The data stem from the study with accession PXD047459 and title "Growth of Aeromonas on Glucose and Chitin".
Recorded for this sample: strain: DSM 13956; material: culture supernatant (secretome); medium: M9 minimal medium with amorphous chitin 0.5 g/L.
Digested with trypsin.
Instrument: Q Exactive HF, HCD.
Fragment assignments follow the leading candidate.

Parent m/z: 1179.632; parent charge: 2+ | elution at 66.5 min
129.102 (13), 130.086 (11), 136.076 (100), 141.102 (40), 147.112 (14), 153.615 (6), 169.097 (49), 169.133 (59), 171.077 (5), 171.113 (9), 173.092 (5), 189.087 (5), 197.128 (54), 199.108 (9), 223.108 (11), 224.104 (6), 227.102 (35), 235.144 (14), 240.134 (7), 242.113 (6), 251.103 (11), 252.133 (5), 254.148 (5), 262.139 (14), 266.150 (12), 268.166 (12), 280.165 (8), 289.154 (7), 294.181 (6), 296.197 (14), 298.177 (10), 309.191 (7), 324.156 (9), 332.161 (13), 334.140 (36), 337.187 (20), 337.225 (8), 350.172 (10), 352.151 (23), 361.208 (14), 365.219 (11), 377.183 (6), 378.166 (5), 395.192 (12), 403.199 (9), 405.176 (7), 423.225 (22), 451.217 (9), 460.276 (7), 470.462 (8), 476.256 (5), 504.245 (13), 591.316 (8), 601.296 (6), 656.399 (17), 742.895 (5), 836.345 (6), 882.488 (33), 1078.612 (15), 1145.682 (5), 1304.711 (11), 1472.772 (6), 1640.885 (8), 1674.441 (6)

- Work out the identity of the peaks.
  y1 +K = 147.112, y2 +D = 262.139, y3 +V = 361.208, y4 +V = 460.276, y6 +PV = 656.399, y8 +PE = 882.488, y10 +PV = 1078.612, y12 +PE = 1304.711, y16 = 1640.885, b2 +TS = 189.087, b3 +Y = 352.151, b4 +V = 451.217, y1-H2O = 129.102, y1-NH3 = 130.086, b2-H2O = 171.077, b3-H2O = 334.140, b5-H2O = 504.245, b6-H2O = 601.296, a3 = 324.156, a4 = 423.225, int APA = 240.134, int PAP = 266.150, int VAP = 268.166, int PVP = 294.181, int PVV = 296.197, int SYV-H2O = 332.161, int PAPA = 337.187, int SYV = 350.172, int APVP = 365.219, int PAPE = 395.192, int PAPEPV = 591.316, imm. Y = 136.076

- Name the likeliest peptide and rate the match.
  TSYVAPVPAPAPEPVPEPVVVDK
Certainty: high, 99%
Could also be: nothing close

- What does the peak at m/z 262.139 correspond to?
  It is y2 at m/z 262.139: the last 2 residues (DK), charge 1+.